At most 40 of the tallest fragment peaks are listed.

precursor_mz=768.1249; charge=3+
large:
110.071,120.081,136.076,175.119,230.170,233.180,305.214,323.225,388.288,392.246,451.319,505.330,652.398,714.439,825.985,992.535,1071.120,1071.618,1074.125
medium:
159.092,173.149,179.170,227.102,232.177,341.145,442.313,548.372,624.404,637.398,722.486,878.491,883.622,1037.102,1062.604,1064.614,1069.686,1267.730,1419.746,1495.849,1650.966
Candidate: (tmtpro)-SLFPENLQADK(tmtpro)K(tmtpro)
Estimated probability: 99%
Modified residues: a TMTpro tag on the N-terminus, a TMTpro tag on K11 and a TMTpro tag on K12
Bonds covered: 8 of 11
Protein match: Unconventional myosin-Ie (MYO1E, Q12965)
Taxon: Homo sapiens
Stretches of unproven order: P4-E5, L7-Q8, A9-D10
Matched peaks: 652.398: b3, 451.319: y1, 305.214: cleaved tag, 392.246: b1, 120.081: imm(F), 505.330: b2, 825.985: y9 2+, 992.535: b6, 1069.686: y4, 1419.746: b10, 1650.966: y9, 624.404: a3, 878.491: b5, 341.145: int PEN, 883.622: y2, 442.313: y2 2+

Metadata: Biological source: Homo sapiens. Cleavage enzyme: trypsin. Note that the data were acquired on Orbitrap Exploris 480 with HCD fragmentation.